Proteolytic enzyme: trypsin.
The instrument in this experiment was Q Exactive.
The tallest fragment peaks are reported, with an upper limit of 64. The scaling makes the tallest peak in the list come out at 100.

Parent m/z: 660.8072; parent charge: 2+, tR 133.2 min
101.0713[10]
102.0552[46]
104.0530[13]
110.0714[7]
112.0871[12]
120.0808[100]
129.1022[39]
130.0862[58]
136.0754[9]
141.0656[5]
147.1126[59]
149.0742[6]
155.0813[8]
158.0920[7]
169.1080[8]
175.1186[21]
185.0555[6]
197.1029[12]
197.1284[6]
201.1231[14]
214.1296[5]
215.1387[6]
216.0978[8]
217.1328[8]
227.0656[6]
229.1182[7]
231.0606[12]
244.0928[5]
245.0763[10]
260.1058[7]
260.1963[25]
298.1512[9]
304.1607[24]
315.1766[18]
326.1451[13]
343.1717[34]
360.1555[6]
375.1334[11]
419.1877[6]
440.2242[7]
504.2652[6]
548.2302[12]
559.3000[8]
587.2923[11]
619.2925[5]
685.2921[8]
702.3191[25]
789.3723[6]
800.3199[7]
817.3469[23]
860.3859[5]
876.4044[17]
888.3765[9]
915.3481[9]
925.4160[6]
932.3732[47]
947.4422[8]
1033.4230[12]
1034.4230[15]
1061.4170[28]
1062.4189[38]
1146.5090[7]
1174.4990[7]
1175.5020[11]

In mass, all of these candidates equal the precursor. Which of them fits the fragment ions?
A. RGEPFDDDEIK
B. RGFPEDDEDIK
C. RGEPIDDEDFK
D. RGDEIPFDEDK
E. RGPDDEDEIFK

Candidate A.

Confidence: firm, 99%
Fragment ions: 147.1126: y1 | 260.1963: y2 | 504.2652: y4 | 619.2925: y5 | 214.1296: b2 | 343.1717: b3 | 440.2242: b4 | 587.2923: b5 | 702.3191: b6 | 817.3469: b7 | 932.3732: b8 | 1061.4170: b9 | 1174.4990: b10 | 129.1022: y1-H2O | 130.0862: y1-NH3 | 197.1029: b2-NH3 | 326.1451: b3-NH3 | 685.2921: b6-NH3 | 800.3199: b7-NH3 | 915.3481: b8-NH3 | 315.1766: a3 | 559.3000: a5 | 1033.4230: a9 | 1146.5090: a10 | 227.0656: int. DE-H2O | 231.0606: int. DD | 245.0763: int. DE | 360.1555: int. PFD | 102.0552: imm. E | 112.0871: imm. R-NH3 | 120.0808: imm. F | 1034.4230: a9 M+1